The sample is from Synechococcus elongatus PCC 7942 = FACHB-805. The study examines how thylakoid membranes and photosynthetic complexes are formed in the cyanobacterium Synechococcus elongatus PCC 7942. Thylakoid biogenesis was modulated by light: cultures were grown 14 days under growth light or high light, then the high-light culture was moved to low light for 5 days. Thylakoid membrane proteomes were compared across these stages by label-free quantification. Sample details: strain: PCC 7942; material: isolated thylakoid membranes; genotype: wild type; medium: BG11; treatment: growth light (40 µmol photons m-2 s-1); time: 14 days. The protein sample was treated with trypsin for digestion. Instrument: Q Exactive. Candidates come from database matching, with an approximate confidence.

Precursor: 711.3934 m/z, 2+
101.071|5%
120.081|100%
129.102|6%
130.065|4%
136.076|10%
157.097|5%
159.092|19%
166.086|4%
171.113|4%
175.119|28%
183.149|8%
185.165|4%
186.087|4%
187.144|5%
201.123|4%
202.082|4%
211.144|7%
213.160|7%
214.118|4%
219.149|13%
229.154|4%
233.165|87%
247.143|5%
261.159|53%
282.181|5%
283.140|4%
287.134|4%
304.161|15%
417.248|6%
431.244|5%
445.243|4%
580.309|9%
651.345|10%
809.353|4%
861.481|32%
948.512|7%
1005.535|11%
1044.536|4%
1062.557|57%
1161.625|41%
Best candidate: IFVGGSPLAYIER
Certainty: 0.99
Formula: C67H104N16O18
Precursor mass error: +0.6 ppm
Matched intensity: 88%
Bonds covered: 10 of 12
Protein: Phycobiliprotein ApcE (apcE, P28035)
Neutral mass: 1420.772 Da
Fragment ions:
120.08	imm(F)
233.17	a2+
1062.56	y10+
261.16	b2+
1161.63	y11+
861.48	y7+
175.12	y1+
304.16	y2+
219.15	internal FV-CO
1005.54	b10+
651.35	y5+
136.08	imm(Y)
580.31	y4+
183.15	internal PL-CO
211.14	internal PL
948.51	y8+
417.25	b4+
129.10	internal VG-CO
282.18	internal PLA
157.10	internal VG
247.14	internal FV
431.24	y7++
445.24	internal PLAY
214.12	internal VGG
202.08	internal GGS
1044.54	y10-H2O+
287.13	y2-NH3+